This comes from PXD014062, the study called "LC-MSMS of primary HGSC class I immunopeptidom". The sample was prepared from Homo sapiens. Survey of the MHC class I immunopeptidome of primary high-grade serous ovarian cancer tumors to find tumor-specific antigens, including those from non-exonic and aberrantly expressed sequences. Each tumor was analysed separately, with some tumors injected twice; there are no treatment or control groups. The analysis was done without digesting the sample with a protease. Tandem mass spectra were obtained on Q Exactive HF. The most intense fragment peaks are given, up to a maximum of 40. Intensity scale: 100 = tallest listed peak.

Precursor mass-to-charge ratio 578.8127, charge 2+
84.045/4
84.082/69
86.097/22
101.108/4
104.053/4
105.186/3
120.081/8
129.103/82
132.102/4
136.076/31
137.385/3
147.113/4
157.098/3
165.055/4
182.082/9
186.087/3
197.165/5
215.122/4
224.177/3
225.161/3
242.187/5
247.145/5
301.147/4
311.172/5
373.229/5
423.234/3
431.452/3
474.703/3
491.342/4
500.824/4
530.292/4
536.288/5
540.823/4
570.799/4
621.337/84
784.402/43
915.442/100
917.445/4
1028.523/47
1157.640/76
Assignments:
m/z 182.08: y1
m/z 621.34: y5
m/z 311.17: y5²⁺
m/z 784.40: y6
m/z 915.44: y7
m/z 1028.52: y8
m/z 242.19: b2
m/z 373.23: b3
m/z 536.29: b4
m/z 224.18: b2-H2O
m/z 225.16: b2-NH3
m/z 101.11: a1
m/z 84.08: imm. K-NH3
m/z 86.10: imm. L/I
m/z 104.05: imm. M
m/z 136.08: imm. Y
Possible identities:
  KLMYPVSRY | confident
Molecular formula: C54H85N13O13S; Calculated monoisotopic mass: 1155.6111 Da; Precursor error: -0.2 ppm; Intensity explained: 64%; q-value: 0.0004; Protein match: Phosphatidylinositol 3-kinase regulatory subunit gamma (PIK3R3, Q92569); Taxon: Homo sapiens